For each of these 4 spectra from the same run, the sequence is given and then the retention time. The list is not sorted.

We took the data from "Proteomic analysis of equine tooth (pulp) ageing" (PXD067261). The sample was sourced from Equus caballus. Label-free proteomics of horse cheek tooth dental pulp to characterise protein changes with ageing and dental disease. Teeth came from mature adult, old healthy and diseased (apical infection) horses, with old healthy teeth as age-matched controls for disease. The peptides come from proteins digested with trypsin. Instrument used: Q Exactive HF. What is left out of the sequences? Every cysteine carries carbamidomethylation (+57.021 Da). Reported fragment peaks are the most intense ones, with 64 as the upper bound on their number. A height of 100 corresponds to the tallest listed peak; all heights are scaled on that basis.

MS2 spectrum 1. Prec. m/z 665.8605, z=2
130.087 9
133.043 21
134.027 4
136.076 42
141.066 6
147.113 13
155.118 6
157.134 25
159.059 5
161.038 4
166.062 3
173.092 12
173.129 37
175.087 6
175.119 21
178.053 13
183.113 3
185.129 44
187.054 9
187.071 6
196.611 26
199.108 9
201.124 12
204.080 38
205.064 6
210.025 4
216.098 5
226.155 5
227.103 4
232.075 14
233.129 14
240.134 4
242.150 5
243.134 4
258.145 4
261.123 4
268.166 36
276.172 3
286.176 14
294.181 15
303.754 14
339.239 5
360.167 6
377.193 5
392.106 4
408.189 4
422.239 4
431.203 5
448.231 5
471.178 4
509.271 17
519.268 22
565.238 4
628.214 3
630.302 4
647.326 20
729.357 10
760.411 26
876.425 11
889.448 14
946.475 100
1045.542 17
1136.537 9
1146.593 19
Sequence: LATVGELQAAW(+15.99)R
Conf.: 90%
Labelled peaks:
157.134 → a(2)
173.092 → internal AT
173.129 → internal TV-CO
175.119 → y(1)
183.113 → internal TV-H2O
185.129 → b(2)
187.071 → internal GE
201.124 → internal TV
240.134 → internal TVG-H2O
242.150 → internal LQ
243.134 → internal EL
258.145 → internal TVG
268.166 → b(3)-H2O
286.176 → b(3)
360.167 → y(2)-NH3
377.193 → y(2)
431.203 → y(3)-NH3
448.231 → y(3)
519.268 → y(4)
630.302 → y(5)-NH3
647.326 → y(5)
760.411 → y(6)
889.448 → y(7)
946.475 → y(8)
1045.542 → y(9)
1146.593 → y(10)
Eluted at 48.5 min

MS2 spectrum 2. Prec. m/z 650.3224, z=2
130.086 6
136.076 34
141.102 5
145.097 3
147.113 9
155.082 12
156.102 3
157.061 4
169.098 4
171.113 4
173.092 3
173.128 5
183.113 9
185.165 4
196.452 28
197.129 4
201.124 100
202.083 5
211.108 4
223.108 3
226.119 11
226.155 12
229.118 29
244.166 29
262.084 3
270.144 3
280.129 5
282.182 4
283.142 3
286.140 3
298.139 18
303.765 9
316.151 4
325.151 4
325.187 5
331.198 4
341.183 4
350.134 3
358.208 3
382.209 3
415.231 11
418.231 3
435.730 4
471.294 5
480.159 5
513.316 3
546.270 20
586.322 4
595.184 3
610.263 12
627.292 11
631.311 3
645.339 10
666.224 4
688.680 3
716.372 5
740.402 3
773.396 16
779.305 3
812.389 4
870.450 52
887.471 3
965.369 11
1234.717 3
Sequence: DLSNPGAVMGNPK
Conf.: 99%
Labelled peaks:
130.086 → y(1)-NH3
147.113 → y(1)
155.082 → internal PG
171.113 → internal AV
201.124 → a(2)
202.083 → internal SN
211.108 → b(2)-H2O
226.119 → internal PGA
226.155 → y(2)-H2O
229.118 → b(2)
244.166 → y(2)
298.139 → b(3)-H2O
316.151 → b(3)
325.187 → internal PGAV
341.183 → y(3)-NH3
358.208 → y(3)
415.231 → y(4)
435.730 → y(9)++
546.270 → y(5)
645.339 → y(6)
716.372 → y(7)
773.396 → y(8)
870.450 → y(9)
Eluted at 40.1 min

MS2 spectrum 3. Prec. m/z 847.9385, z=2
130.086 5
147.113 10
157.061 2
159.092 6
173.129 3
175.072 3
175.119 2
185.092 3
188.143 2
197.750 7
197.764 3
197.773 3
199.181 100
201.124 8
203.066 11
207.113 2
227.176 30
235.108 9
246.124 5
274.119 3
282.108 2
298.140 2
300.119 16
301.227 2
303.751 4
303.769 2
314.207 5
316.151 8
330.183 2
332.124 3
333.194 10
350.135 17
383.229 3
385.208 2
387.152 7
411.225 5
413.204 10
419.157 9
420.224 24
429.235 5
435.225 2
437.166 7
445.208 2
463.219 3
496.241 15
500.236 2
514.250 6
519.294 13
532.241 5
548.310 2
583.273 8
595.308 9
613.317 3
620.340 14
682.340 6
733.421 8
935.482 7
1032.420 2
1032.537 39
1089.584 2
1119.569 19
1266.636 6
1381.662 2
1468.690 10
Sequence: LISDFSPSDLTVSWK
Conf.: 99%
Labelled peaks:
130.086 → y(1)-NH3
147.113 → y(1)
159.092 → immonium W
173.129 → internal IS-CO
175.072 → internal SD-CO
185.092 → internal SP
199.181 → a(2)
201.124 → internal IS
203.066 → internal SD
207.113 → internal FS-CO
227.176 → b(2)
235.108 → internal FS
246.124 → internal SW-CO
274.119 → internal SW
282.108 → internal PSD-H2O
298.140 → internal ISD-H2O
300.119 → internal PSD
314.207 → b(3)
316.151 → internal ISD
332.124 → internal SDF-H2O
333.194 → y(2)
350.135 → internal SDF
387.152 → internal SPSD
411.225 → b(4)-H2O
413.204 → internal PSDL
420.224 → y(3)
429.235 → b(4)
437.166 → internal SDFS
463.219 → internal ISDF
514.250 → internal PSDLT
519.294 → y(4)
613.317 → internal PSDLTV
620.340 → y(5)
733.421 → y(6)
935.482 → y(8)
1032.537 → y(9)
1119.569 → y(10)
1266.636 → y(11)
1381.662 → y(12)
1468.690 → y(13)
Eluted at 67.4 min

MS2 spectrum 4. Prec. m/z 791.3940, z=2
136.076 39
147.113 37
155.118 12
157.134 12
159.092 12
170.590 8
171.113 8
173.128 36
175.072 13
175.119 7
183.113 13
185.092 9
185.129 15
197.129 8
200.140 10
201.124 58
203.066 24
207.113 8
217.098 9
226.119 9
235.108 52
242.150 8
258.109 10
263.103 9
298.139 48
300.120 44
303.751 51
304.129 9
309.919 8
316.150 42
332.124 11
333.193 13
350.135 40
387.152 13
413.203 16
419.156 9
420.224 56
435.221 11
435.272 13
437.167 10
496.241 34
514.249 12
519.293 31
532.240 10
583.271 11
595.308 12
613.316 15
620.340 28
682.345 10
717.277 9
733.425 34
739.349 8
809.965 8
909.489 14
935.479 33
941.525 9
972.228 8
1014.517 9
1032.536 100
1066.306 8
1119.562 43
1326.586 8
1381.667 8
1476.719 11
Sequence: ISDFSPSDLTVSWK
Conf.: 99%
Labelled peaks:
147.113 → y(1)
159.092 → immonium W
173.128 → a(2)
175.072 → internal SD-CO
183.113 → b(2)-H2O
185.092 → internal SP
201.124 → b(2)
203.066 → internal SD
207.113 → internal FS-CO
217.098 → internal FS-H2O
235.108 → internal FS
263.103 → internal DF
298.139 → b(3)-H2O
300.120 → internal PSD
316.150 → b(3)
332.124 → internal SDF-H2O
333.193 → y(2)
350.135 → internal SDF
387.152 → internal SPSD
413.203 → internal PSDL
420.224 → y(3)
437.167 → internal SDFS
514.249 → internal PSDLT
519.293 → y(4)
532.240 → b(5)-H2O
613.316 → internal PSDLTV
620.340 → y(5)
733.425 → y(6)
935.479 → y(8)
1014.517 → y(9)-H2O
1032.536 → y(9)
1119.562 → y(10)
1381.667 → y(12)
Eluted at 61.2 min